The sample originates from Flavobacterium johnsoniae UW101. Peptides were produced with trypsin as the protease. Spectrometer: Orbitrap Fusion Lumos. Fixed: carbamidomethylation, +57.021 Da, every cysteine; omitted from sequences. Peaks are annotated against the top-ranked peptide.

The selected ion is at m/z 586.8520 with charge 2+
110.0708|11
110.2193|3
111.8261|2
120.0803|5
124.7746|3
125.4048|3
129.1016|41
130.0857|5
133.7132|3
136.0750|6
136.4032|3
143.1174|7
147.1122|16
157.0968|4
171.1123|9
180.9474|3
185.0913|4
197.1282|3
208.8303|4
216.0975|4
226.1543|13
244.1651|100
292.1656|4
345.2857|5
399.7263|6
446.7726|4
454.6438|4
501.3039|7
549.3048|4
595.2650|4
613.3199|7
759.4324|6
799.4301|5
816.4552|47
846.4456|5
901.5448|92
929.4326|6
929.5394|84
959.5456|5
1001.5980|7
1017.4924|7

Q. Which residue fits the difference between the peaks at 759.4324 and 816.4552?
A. A difference of 57.0228 is observed; it matches glycine (G), residue mass 57.0215.

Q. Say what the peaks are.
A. 147.1122 is y1 +K, 244.1651 is y2 +P, 501.3039 is y5 +SGI, 759.4324 is b7, 816.4552 is b8 +G, 929.5394 is b9 +I, 129.1016 is y1-H2O, 130.0857 is y1-NH3, 226.1543 is y2-H2O, 799.4301 is b8-NH3, 399.7263 is b8-H2O 2+, 901.5448 is a9, 143.1174 is GI-CO internal, 171.1123 is GI internal

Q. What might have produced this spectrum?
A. RITLSTSGIPK (99%)

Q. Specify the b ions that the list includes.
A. b7, b8 and b9.

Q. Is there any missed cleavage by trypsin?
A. Yes: after R1 (1 in all).

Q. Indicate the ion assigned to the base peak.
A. The signal at m/z 244.1651 corresponds to y2, namely the last 2 residues (PK), charge 1+.